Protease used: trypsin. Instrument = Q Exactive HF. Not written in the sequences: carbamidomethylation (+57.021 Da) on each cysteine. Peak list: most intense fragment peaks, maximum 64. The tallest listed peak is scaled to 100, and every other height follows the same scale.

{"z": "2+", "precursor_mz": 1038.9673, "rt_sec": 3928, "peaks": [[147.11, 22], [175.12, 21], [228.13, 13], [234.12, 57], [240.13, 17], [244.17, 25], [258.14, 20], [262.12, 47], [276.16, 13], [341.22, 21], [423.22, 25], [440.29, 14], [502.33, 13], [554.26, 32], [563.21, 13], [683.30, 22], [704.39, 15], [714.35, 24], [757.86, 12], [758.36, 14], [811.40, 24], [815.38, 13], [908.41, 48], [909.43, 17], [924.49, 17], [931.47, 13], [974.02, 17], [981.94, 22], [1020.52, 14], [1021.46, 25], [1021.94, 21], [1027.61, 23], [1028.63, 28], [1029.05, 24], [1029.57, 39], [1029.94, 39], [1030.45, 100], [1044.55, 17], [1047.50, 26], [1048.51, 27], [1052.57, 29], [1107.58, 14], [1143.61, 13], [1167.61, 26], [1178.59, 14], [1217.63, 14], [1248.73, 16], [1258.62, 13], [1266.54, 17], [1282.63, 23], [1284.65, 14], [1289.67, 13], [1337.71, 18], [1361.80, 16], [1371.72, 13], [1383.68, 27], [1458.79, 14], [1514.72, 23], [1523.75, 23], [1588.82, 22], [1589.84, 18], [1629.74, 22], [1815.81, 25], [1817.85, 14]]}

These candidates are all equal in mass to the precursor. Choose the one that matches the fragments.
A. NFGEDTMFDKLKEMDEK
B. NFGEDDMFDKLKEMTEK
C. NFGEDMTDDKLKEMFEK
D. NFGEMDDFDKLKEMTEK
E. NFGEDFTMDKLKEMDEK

C: NFGEDMTDDKLKEMFEK.

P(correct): 99%
Fragment annotation: precursor-NH3 2+ at 1030.45; a2 at 234.12; y15 2+ at 908.41; b2 at 262.12; y4 at 554.26; y8 at 1052.57; y11 at 1383.68; y9 at 1167.61; y3 at 423.22; y15 at 1815.81; y6 at 811.40; y12 at 1514.72; y10 at 1282.63; y1 at 147.11; y5 at 683.30; y13 at 1629.74; y16 2+ at 981.94; y2-H2O at 258.14; y7 at 924.49; y12 2+ isotope at 758.36; y13 2+ at 815.38; b5 at 563.21; y2 at 276.16; y12 2+ at 757.86